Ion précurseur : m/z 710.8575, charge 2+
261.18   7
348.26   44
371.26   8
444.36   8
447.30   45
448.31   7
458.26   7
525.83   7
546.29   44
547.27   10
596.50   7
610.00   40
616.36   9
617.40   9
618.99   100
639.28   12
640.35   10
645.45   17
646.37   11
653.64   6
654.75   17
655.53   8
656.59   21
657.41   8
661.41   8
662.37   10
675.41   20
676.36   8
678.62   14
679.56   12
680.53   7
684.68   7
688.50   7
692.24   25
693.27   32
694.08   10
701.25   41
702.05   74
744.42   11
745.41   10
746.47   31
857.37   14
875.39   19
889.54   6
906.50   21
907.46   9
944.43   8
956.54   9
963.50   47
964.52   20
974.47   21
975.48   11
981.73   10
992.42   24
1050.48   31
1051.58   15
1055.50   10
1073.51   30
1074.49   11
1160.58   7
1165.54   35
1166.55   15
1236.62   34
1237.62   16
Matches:
- AIADSGC(cam)TVVVSGGK: high
Modified residues: carbamidomethylation on C7 | Precursor mass error: -1.6 ppm | Explained intensity: 66% | Bond coverage: 11 of 14 | Observed mass: 1419.700 Da | Stretches of unproven order: A1-I2, G13-K15
Interpreted peaks: y3 (261.18), y4 (348.26), b4 (371.26), y5 (447.30), y5 isotope (448.31), b5 (458.26), y11 2+ (525.83), y6 (546.29), y6 isotope (547.27), y13 2+ (618.99), y7 (645.45), y14 2+ or b7 (675.41), p-H2O 2+ (702.05), y8 (746.47), b9-H2O (857.37), b9 (875.39), y9-NH3 (889.54), y9 (906.50), y9 isotope (907.46), b10-H2O (956.54), y10 (963.50), y10 isotope (964.52), b10 (974.47), b10 isotope (975.48), y11 (1050.48), y11 isotope (1051.58), b11-H2O (1055.50), b11 (1073.51), b11 isotope (1074.49), b12 (1160.58), y12 (1165.54), y12 isotope (1166.55), y13 (1236.62), y13 isotope (1237.62)

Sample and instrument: Sample source (organism): Magallana gigas. The digest was prepared with trypsin. Fragment tolerance: 0.5 m/z.